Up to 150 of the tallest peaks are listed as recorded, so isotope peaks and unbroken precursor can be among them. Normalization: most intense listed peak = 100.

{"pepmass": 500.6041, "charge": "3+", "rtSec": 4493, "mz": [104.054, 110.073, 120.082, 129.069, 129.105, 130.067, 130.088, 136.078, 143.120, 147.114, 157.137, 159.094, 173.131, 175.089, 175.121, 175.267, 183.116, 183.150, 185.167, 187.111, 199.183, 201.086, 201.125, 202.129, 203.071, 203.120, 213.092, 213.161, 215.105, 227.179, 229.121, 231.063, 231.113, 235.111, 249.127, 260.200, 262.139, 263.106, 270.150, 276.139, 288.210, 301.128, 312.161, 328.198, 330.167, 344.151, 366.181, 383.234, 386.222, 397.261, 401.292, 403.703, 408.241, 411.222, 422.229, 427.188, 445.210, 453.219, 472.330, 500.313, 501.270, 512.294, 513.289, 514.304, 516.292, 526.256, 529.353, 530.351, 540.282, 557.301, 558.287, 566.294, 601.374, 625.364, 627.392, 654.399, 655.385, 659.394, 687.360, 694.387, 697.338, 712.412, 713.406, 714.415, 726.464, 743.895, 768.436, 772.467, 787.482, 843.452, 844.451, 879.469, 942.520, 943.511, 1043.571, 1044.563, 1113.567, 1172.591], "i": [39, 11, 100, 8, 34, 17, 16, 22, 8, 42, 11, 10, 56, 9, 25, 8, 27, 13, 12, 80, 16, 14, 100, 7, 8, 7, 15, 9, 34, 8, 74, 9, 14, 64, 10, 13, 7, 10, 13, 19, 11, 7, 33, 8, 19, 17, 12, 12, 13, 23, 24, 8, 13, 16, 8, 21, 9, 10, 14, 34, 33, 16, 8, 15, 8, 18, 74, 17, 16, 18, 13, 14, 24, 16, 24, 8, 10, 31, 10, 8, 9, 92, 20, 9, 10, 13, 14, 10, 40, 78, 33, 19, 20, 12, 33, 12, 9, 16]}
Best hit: LDVETVMSIDHLK [99%]
Calculated monoisotopic mass: 1498.7701 Da | Intensity explained: 33% | Protein's organism: Homo sapiens | Residues whose order the peaks leave open: L1-D2, V3-E4, S8-I9
Fragment annotation: [(104.054, "imm M"), (110.073, "imm H"), (129.105, "y1-H2O"), (130.088, "y1-NH3"), (147.114, "y1"), (201.125, "a2"), (202.129, "a2 isotope"), (229.121, "b2"), (260.200, "y2"), (344.151, "DVE internal"), (366.181, "IDH internal"), (397.261, "y3"), (422.229, "y7^2+"), (512.294, "y4"), (513.289, "y9-H2O^2+"), (558.287, "b5"), (694.387, "y6-H2O"), (712.412, "y6"), (843.452, "y7"), (844.451, "y7 isotope"), (942.520, "y8"), (1043.571, "y9")]

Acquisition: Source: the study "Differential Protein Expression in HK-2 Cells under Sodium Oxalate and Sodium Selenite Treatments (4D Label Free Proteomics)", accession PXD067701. Organism(s): Homo sapiens. Enzymatic digestion was performed using trypsin. Instrument: Q Exactive (fragmentation by HCD).